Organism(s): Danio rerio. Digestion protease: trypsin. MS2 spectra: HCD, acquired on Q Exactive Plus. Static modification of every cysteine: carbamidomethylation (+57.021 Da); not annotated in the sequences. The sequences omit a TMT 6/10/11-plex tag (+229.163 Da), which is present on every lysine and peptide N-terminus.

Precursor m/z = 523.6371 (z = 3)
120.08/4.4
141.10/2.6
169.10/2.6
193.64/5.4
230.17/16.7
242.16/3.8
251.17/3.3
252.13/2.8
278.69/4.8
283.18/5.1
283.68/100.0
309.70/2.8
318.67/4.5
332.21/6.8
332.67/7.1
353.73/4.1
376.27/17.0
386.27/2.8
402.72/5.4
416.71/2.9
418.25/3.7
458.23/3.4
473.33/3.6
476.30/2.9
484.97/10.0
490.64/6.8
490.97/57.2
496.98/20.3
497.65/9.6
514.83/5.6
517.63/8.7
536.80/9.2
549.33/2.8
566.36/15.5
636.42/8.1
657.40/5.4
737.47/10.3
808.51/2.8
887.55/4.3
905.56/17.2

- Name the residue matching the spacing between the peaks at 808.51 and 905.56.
  Spacing 97.05 -> proline (P), residue mass 97.05.

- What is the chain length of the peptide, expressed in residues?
  Its length is 9 residues.

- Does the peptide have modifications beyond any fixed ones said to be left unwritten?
  Yes. To be listed: phosphorylation on T3.

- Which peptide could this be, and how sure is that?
  RPT[Phospho]PATLFK, firm, 99%

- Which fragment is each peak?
  120.08 → immonium F
141.10 → int. PA-CO
169.10 → int. PA
193.64 → b1^2
230.17 → whole tag
242.16 → b2^2
283.68 → b3-H3PO4^2
332.21 → b4-H3PO4^2
332.67 → b3^2
376.27 → y1
386.27 → b1
416.71 → b5^2
418.25 → b6-H3PO4^2
458.23 → b6-H2O^2
490.97 → prec-H3PO4^3
517.63 → prec-H2O^3
566.36 → b3-H3PO4
636.42 → y3
737.47 → y4
808.51 → y5
887.55 → y6-H2O
905.56 → y6

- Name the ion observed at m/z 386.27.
  m/z 386.27 = b1; the first residue (R), charge 1+.

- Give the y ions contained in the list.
  y1, y3, y4, y5 and y6.

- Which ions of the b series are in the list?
  b1, b2, b3 and b5.

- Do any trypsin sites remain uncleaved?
  No.